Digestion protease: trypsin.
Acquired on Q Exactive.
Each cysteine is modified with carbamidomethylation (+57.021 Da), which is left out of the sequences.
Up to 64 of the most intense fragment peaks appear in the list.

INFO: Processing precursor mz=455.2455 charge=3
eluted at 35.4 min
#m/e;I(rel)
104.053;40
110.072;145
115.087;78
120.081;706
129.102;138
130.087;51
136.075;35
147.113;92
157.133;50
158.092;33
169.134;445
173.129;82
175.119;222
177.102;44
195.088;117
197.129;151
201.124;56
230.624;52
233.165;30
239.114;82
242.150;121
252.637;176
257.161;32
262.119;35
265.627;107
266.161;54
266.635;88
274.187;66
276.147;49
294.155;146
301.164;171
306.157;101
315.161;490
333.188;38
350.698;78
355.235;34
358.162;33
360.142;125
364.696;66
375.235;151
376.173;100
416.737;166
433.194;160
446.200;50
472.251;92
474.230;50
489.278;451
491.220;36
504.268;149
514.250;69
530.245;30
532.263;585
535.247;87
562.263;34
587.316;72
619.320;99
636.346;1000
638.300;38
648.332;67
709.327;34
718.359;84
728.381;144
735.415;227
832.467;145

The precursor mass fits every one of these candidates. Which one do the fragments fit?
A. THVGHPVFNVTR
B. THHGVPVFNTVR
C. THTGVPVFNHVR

THHGVPVFNTVR (B). The b and y ions that match come to 13 for A, 16 for B and 3 for C.

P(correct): 99%
Fragment assignments: 175.12 = y1 +R; 274.19 = y2 +V; 375.24 = y3 +T; 489.28 = y4 +N; 636.35 = y5 +F; 735.42 = y6 +V; 832.47 = y7 +P; 416.74 = y7^2; 239.11 = b2 +TH; 376.17 = b3 +H; 433.19 = b4 +G; 532.26 = b5 +V; 266.64 = b5^2; 315.16 = b6^2 +P; 728.38 = b7 +V; 364.70 = b7^2; 158.09 = y1-17; 257.16 = y2-17; 472.25 = y4-17; 619.32 = y5-17; 358.16 = b3-18; 514.25 = b5-18; 306.16 = b6-18^2; 504.27 = a5; 169.13 = int. VP-28; 173.13 = int. TV-28; 195.09 = int. HG; 197.13 = int. VP; 201.12 = int. TV; 262.12 = int. FN; 294.16 = int. HGV; 110.07 = imm. H; 120.08 = imm. F